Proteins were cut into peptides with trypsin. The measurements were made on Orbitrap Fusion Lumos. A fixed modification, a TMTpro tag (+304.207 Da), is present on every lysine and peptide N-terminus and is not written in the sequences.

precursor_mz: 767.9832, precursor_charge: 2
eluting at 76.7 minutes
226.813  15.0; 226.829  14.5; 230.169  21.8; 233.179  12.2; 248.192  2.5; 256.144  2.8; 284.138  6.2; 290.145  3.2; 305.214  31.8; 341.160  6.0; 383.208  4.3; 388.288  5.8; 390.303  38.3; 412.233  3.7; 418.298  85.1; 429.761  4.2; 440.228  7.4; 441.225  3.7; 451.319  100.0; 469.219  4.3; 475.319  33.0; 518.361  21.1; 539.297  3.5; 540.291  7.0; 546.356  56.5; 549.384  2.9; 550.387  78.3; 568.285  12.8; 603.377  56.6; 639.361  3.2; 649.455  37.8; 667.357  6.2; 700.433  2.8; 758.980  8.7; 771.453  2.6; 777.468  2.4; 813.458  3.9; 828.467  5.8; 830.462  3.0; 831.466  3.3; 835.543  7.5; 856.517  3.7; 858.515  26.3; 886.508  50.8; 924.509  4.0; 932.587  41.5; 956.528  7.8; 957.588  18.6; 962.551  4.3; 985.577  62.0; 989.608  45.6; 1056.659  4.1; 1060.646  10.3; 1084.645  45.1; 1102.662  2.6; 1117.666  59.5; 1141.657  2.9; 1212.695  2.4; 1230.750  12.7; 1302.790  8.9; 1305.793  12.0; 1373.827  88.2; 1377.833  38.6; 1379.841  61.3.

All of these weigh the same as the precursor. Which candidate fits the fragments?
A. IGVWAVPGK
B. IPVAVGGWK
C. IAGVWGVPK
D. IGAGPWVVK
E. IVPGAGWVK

D, i.e. IGAGPWVVK. Ion types: b and y; matched: 6 for A, 4 for B, 6 for C, 15 for D and 6 for E.

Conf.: 0.99
Explained peaks: 451.319 [y1 +K], 550.387 [y2 +V], 649.455 [y3 +V], 932.587 [y5 +PW], 989.608 [y6 +G], 1060.646 [y7 +A], 1117.666 [y8 +G], 418.298 [b1 +I], 475.319 [b2 +G], 546.356 [b3 +A], 603.377 [b4 +G], 700.433 [b5 +P], 886.508 [b6 +W], 985.577 [b7 +V], 1084.645 [b8 +V], 390.303 [a1], 518.361 [a3], 858.515 [a6], 957.588 [a7], 758.980 [parent-18^2], 256.144 [int(PW-28)], 284.138 [int(PW)], 341.160 [int(GPW)], 383.208 [int(PWV)], 440.228 [int(GPWV)], 305.214 [whole tag]